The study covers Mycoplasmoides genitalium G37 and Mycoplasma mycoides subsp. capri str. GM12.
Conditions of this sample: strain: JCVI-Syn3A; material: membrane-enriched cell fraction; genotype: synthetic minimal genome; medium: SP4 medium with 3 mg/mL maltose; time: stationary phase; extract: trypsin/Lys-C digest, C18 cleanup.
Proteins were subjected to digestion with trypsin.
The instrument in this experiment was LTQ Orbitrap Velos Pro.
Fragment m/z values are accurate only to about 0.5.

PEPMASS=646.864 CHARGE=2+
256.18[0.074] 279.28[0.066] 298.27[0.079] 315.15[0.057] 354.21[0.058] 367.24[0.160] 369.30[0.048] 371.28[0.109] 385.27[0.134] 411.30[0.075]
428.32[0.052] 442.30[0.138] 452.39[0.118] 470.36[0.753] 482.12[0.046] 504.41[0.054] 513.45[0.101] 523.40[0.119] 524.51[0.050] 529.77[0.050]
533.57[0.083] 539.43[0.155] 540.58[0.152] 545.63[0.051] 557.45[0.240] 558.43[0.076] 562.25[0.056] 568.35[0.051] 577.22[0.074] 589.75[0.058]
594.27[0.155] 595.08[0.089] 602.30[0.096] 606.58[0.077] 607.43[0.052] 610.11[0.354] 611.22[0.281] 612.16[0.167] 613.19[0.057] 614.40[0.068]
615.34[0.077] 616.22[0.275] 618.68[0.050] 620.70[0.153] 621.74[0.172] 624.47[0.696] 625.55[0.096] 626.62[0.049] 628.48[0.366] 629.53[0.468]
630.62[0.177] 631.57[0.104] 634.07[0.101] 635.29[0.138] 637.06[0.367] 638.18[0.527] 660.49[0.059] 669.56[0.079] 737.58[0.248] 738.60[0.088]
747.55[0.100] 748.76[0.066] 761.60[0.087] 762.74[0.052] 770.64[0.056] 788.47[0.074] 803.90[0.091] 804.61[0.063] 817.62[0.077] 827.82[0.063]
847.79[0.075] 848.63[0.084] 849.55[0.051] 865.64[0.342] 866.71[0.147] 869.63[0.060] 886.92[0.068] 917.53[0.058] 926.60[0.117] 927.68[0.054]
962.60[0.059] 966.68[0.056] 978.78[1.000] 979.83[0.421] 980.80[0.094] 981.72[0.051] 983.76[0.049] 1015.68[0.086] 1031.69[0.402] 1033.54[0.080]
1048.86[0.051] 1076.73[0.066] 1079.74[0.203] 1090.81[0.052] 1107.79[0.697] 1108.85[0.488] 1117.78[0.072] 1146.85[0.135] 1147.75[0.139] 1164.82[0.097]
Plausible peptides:
1. [Carbamidomethyl]-KELQITGVGYK, uncertain
2. K[Carbamidomethyl]ELQITGVGYK, outside chance
3. KE[Carbamidomethyl]LQITGVGYK, outside chance
The fragments leave the site open.
Peak annotations, taking the likeliest candidate: y3 at 367.24, y5 at 523.40, y6 at 624.47, y7 at 737.58, y8 at 865.64, y9 at 978.78, y10 at 1107.79, b3 at 428.32, b5 at 669.56, b6 at 770.64, b8 at 926.60, b9 at 983.76, b10 at 1146.85, y8-NH3 at 848.63, y10-NH3 at 1090.81, b2-NH3 at 298.27, b3-NH3 at 411.30, b4-NH3 at 539.43, b9-NH3 at 966.68, p-H2O^2 at 638.18, y5 isotope at 524.51, y6 isotope at 625.55, y7 isotope at 738.60, y8-NH3 isotope at 849.55, y8 isotope at 866.71, b8 isotope at 927.68, y9 isotope at 979.83, y10 isotope at 1108.85